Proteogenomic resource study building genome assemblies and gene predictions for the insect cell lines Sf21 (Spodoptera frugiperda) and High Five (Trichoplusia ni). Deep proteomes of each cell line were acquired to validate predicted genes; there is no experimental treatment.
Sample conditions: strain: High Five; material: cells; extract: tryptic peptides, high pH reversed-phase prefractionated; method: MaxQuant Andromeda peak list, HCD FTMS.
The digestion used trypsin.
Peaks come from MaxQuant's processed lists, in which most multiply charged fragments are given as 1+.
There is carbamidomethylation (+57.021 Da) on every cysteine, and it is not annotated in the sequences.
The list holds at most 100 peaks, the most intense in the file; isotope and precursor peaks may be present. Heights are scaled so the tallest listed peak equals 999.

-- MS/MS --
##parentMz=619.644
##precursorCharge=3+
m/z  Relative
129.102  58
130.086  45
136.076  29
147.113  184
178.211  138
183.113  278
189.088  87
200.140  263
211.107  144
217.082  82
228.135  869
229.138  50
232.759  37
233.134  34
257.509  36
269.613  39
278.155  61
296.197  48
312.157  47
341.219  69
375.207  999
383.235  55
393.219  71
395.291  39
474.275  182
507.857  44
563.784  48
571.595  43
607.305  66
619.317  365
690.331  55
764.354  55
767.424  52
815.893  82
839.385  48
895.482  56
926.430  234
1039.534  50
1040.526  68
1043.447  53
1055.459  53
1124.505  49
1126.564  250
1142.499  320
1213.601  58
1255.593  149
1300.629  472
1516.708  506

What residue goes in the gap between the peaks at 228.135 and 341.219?
Delta = 113.084; match: leucine or isoleucine (L/I) (residue mass 113.084).

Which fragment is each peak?
y1 at 147.113; y2 at 278.155; y3 at 375.207; y4 at 474.275; y7 at 767.424; y8 at 895.482; y10 at 1039.534; y11 at 1126.564; y11++ at 563.784; y12 at 1213.601; y12++ at 607.305; y13 at 1300.629; y15 at 1516.708; b2 at 228.135; b3 at 341.219; y1-H2O at 129.102; y1-NH3 at 130.086; b2-NH3 at 211.107; a2 at 200.140; int. SE-CO at 189.088; int. SE at 217.082; int. VVP at 296.197; b2 iso1 at 229.138

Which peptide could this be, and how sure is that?
LNLSESSSGSQGHVVPMK
Probability correct: 99%

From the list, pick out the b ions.
b2 and b3.

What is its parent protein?
Transcription factor E2F4 isoform X1 (LOC118262275, A0A9R0EEK4, Spodoptera frugiperda), residues 119 to 136; it is shared, with other genes numbering 2.